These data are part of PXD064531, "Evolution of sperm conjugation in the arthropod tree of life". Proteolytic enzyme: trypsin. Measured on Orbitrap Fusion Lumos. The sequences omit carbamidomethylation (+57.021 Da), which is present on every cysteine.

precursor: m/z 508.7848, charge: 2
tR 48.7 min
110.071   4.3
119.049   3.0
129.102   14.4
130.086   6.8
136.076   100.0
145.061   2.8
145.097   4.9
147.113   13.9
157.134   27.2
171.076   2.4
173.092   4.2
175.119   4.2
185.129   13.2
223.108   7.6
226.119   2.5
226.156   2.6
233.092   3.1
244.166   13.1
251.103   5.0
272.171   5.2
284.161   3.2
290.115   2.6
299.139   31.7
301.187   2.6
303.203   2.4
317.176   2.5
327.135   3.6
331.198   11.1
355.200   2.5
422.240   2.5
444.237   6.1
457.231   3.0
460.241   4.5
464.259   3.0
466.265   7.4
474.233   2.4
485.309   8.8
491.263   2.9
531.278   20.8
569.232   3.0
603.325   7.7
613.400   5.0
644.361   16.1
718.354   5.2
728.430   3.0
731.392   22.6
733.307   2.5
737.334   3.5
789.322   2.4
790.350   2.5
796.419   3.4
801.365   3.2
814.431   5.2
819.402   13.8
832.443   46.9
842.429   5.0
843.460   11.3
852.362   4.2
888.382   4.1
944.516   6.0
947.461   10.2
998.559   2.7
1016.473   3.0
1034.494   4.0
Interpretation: ALTSLAESPK
Posterior probability: 99%
Modified residues: none; Formula: C44H77N11O16; Precursor error: +0.1 ppm; Intensity explained: 40%; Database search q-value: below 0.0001; Protein match: Condensin complex subunit 1 C-terminal domain-containing protein (g.12729, A0A1B6ESR5); Observed mass: 1015.555 Da; Residues the ladder does not order: A1-L2
Peak assignments:
110.071   4.3 [?]
119.049   3.0 [?]
129.102   14.4 [y1-H2O]
130.086   6.8 [y1-NH3]
136.076   100.0 [?]
145.061   2.8 [?]
145.097   4.9 [?]
147.113   13.9 [y1]
157.134   27.2 [a2]
171.076   2.4 [?]
173.092   4.2 [?]
175.119   4.2 [?]
185.129   13.2 [b2]
223.108   7.6 [?]
226.119   2.5 [?]
226.156   2.6 [y2-H2O]
233.092   3.1 [?]
244.166   13.1 [y2]
251.103   5.0 [?]
272.171   5.2 [?]
284.161   3.2 [?]
290.115   2.6 [?]
299.139   31.7 [?]
301.187   2.6 [?]
303.203   2.4 [?]
317.176   2.5 [?]
327.135   3.6 [?]
331.198   11.1 [y3]
355.200   2.5 [b4-H2O]
422.240   2.5 [?]
444.237   6.1 [?]
457.231   3.0 [?]
460.241   4.5 [y4]
464.259   3.0 [y9-H2O^2]
466.265   7.4 [?]
474.233   2.4 [?]
485.309   8.8 [?]
491.263   2.9 [?]
531.278   20.8 [y5]
569.232   3.0 [?]
603.325   7.7 [?]
613.400   5.0 [?]
644.361   16.1 [y6]
718.354   5.2 [?]
728.430   3.0 [?]
731.392   22.6 [y7]
733.307   2.5 [?]
737.334   3.5 [?]
789.322   2.4 [?]
790.350   2.5 [?]
796.419   3.4 [?]
801.365   3.2 [?]
814.431   5.2 [y8-H2O]
819.402   13.8 [?]
832.443   46.9 [y8]
842.429   5.0 [?]
843.460   11.3 [?]
852.362   4.2 [?]
888.382   4.1 [?]
944.516   6.0 [?]
947.461   10.2 [?]
998.559   2.7 [?]
1016.473   3.0 [?]
1034.494   4.0 [?]
Probably co-isolated: YYYSGATDHYGVK (3+), giving 303.203: y3 | 327.135: b2 | 466.265: y4 | 603.325: y5 | 718.354: y6 | 819.402: y7 | 947.461: y9 | 1034.494: y10